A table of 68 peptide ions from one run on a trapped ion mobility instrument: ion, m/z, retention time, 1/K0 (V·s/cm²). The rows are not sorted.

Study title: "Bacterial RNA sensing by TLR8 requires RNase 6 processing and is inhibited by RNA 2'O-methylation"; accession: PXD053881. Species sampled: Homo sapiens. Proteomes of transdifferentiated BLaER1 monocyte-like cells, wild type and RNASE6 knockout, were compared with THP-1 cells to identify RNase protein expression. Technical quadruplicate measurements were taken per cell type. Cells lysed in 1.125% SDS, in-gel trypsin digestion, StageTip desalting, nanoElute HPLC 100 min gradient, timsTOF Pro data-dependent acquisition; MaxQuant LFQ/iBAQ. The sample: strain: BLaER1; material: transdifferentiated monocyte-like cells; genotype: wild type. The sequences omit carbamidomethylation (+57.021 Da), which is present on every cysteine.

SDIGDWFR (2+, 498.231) RT 67.2 min; 1/K0 = 0.803
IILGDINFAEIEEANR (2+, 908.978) RT 84.7 min; 1/K0 = 1.101
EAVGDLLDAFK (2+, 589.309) RT 80.7 min; 1/K0 = 0.914
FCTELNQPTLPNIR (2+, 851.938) RT 66.5 min; 1/K0 = 1.082
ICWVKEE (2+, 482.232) RT 30.9 min; 1/K0 = 0.818
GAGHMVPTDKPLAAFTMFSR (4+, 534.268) RT 70.4 min; 1/K0 = 0.840
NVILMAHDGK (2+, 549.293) RT 17.8 min; 1/K0 = 0.871
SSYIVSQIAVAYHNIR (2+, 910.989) RT 71.6 min; 1/K0 = 1.203
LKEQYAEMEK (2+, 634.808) RT 12.6 min; 1/K0 = 0.923
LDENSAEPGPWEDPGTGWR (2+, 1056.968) RT 65.3 min; 1/K0 = 1.145
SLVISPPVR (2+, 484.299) RT 45.3 min; 1/K0 = 0.820
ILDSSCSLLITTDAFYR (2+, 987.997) RT 83.4 min; 1/K0 = 1.198
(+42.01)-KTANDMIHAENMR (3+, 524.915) RT 19.5 min; 1/K0 = 0.862
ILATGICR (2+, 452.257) RT 29.4 min; 1/K0 = 0.812
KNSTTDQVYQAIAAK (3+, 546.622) RT 35.1 min; 1/K0 = 0.824
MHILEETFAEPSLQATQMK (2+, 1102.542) RT 69.9 min; 1/K0 = 1.210
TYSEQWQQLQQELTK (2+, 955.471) RT 74.5 min; 1/K0 = 1.133
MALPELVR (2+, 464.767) RT 59.9 min; 1/K0 = 0.807
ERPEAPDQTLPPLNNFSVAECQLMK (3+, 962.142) RT 78.4 min; 1/K0 = 1.000
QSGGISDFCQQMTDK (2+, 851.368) RT 45.7 min; 1/K0 = 1.053
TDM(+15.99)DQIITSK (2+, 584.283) RT 16.8 min; 1/K0 = 0.876
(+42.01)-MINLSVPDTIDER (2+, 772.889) RT 83.7 min; 1/K0 = 1.047
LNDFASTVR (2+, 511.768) RT 27.9 min; 1/K0 = 0.844
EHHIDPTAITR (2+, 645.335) RT 15.9 min; 1/K0 = 0.929
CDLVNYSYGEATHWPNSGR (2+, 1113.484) RT 61.4 min; 1/K0 = 1.214
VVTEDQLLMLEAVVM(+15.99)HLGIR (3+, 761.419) RT 94.0 min; 1/K0 = 1.001
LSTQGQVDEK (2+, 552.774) RT 7.9 min; 1/K0 = 0.868
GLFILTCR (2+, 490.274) RT 64.9 min; 1/K0 = 0.843
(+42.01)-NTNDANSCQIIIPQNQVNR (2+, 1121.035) RT 52.3 min; 1/K0 = 1.200
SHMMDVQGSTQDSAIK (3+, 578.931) RT 23.2 min; 1/K0 = 0.836
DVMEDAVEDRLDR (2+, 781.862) RT 51.6 min; 1/K0 = 1.048
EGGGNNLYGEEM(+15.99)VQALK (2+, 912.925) RT 45.8 min; 1/K0 = 1.086
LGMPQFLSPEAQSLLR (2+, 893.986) RT 85.7 min; 1/K0 = 1.118
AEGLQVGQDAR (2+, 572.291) RT 16.5 min; 1/K0 = 0.879
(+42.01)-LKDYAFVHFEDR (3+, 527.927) RT 60.7 min; 1/K0 = 0.839
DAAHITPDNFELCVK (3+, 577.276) RT 62.6 min; 1/K0 = 0.798
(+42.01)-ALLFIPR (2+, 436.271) RT 78.4 min; 1/K0 = 0.785
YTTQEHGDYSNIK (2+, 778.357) RT 11.8 min; 1/K0 = 1.019
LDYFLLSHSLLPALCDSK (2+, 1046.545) RT 87.4 min; 1/K0 = 1.244
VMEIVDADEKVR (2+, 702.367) RT 34.2 min; 1/K0 = 0.982
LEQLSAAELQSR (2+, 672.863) RT 41.2 min; 1/K0 = 0.960
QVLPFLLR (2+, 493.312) RT 75.9 min; 1/K0 = 0.851
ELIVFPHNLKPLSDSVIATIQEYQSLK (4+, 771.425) RT 90.6 min; 1/K0 = 0.870
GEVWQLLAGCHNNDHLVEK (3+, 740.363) RT 62.0 min; 1/K0 = 0.940
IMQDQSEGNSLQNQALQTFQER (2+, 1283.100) RT 66.3 min; 1/K0 = 1.284
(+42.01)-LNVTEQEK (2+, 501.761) RT 22.3 min; 1/K0 = 0.847
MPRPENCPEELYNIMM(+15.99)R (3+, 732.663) RT 66.8 min; 1/K0 = 0.888
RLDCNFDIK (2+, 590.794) RT 29.8 min; 1/K0 = 0.916
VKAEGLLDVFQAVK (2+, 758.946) RT 75.7 min; 1/K0 = 1.049
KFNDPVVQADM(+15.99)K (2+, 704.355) RT 26.5 min; 1/K0 = 0.979
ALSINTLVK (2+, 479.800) RT 53.0 min; 1/K0 = 0.821
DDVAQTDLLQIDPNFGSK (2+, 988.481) RT 79.2 min; 1/K0 = 1.135
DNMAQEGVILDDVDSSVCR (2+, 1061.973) RT 73.6 min; 1/K0 = 1.178
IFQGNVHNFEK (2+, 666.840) RT 25.0 min; 1/K0 = 0.993
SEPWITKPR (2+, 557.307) RT 21.4 min; 1/K0 = 0.883
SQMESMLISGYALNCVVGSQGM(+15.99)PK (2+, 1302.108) RT 82.6 min; 1/K0 = 1.310
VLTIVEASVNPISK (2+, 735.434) RT 66.3 min; 1/K0 = 1.066
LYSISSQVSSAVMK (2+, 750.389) RT 59.7 min; 1/K0 = 1.020
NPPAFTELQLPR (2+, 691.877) RT 69.6 min; 1/K0 = 0.977
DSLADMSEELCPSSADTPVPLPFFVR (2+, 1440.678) RT 93.9 min; 1/K0 = 1.402
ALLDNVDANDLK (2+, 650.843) RT 54.3 min; 1/K0 = 0.964
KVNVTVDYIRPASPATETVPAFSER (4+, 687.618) RT 62.6 min; 1/K0 = 0.982
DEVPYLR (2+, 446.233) RT 37.9 min; 1/K0 = 0.787
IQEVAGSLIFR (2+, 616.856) RT 64.2 min; 1/K0 = 0.925
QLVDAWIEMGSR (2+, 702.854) RT 74.3 min; 1/K0 = 0.988
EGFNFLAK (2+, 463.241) RT 56.3 min; 1/K0 = 0.796
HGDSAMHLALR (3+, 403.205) RT 17.5 min; 1/K0 = 0.736
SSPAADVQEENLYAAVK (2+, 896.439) RT 53.7 min; 1/K0 = 1.121